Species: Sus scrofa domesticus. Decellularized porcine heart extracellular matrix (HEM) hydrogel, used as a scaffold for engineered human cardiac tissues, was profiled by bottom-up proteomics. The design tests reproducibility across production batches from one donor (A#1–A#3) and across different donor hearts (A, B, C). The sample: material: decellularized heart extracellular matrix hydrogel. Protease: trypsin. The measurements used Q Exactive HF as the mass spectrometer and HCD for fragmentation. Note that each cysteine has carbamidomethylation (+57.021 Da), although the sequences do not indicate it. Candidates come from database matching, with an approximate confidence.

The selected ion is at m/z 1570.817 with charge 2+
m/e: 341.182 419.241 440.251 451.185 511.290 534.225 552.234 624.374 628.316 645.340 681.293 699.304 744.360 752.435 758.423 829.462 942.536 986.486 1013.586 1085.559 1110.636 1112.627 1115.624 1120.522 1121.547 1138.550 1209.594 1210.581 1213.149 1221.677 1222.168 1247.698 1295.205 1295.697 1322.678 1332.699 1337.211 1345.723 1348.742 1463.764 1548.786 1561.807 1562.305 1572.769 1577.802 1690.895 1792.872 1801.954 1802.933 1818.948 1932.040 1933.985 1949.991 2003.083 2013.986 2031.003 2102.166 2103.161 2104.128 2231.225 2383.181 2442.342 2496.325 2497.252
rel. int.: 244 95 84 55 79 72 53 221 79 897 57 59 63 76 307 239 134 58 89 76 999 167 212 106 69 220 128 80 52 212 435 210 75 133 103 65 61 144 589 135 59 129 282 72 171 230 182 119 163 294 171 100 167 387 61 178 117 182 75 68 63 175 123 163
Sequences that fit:
* TSFDTFPDKVAIQLNDTHPALAIPELMR (secure)
Formula: C141H222N36O43S; Calculated monoisotopic mass: 3139.6012 Da; Share of listed intensity explained: 86%; Cleavages seen: 20 of 27; Order not shown by the fragments: T1-D4, P7-D8, P24-E25, L26-R28
Labelled peaks: internal PDK at 341.182; y3 at 419.241; internal PDKV at 440.251; b4 at 451.185; internal PDKVA at 511.290; b5-H2O at 534.225; b5 at 552.234; internal PDKVAI at 624.374; y5-NH3 at 628.316; y5 at 645.340; b6-H2O at 681.293; b6 at 699.304; y6 at 758.423; y7 at 829.462; y8 at 942.536; y9 at 1013.586; y10 at 1110.636; y20^2+ at 1115.624; b10-H2O at 1120.522; b10 at 1138.550; b11 at 1209.594; y22-NH3^2+ at 1213.149; y22^2+ at 1221.677; y22^2+ isotope at 1222.168; y11 at 1247.698; y23^2+ at 1295.205; y23^2+ isotope at 1295.697; b12 at 1322.678; y24-NH3^2+ at 1337.211; y24^2+ at 1345.723; y12 at 1348.742; y13 at 1463.764; precursor-H2O^2+ at 1561.807; precursor-NH3^2+ at 1562.305; y14 at 1577.802; y15 at 1690.895; b16 at 1792.872; y16-NH3 at 1801.954; y16 at 1818.948; y17 at 1932.040; y18 at 2003.083; b18-NH3 at 2013.986; b18 at 2031.003; y19 at 2102.166; y19 isotope at 2103.161; b22 at 2383.181; y22 at 2442.342; b23 at 2496.325